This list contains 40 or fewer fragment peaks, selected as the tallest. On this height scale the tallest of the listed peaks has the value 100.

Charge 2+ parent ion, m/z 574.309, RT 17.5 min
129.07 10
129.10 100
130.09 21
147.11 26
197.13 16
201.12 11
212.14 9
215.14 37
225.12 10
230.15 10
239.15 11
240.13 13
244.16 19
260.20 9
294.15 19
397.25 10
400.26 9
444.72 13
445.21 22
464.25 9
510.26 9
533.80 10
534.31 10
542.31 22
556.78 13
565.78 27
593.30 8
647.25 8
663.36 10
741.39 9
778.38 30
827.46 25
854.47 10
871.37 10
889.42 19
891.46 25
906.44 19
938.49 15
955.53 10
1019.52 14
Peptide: KQAVQEGIM(ox)K (prob. 99%)
Mods: oxidation on M9 | Theoretical neutral mass: 1146.6067 Da | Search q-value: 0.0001 | Protein: TATA element modulatory factor 1 TATA binding domain-containing protein (AXG93_3017s1040, A0A176WHG9) | Stretches of unproven order: A3-Q5
Assigned peaks: 129.10 = y1-H2O | 130.09 = y1-NH3 | 147.11 = y1 | 230.15 = y2-CH4SO | 239.15 = b2-H2O | 240.13 = b2-NH3 | 294.15 = y2 | 400.26 = y4-CH4SO | 464.25 = y4 | 510.26 = y9++ | 542.31 = precursor-CH4SO++ | 593.30 = y5 | 741.39 = b7 | 827.46 = y8-CH4SO | 854.47 = b8 | 891.46 = y8 | 955.53 = y9-CH4SO | 1019.52 = y9
Likely co-fragmented peptide: ELQDEHHLK, charge 2, m/z 574.79; its peaks: 260.20 = y2 | 397.25 = y3 | 534.31 = y4 | 663.36 = y5 | 778.38 = y6 | 906.44 = y7

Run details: The sample was taken from Marchantia polymorpha. Cleaved with trypsin. For these measurements the instrument was Orbitrap Exploris 480 and fragmentation was done by HCD.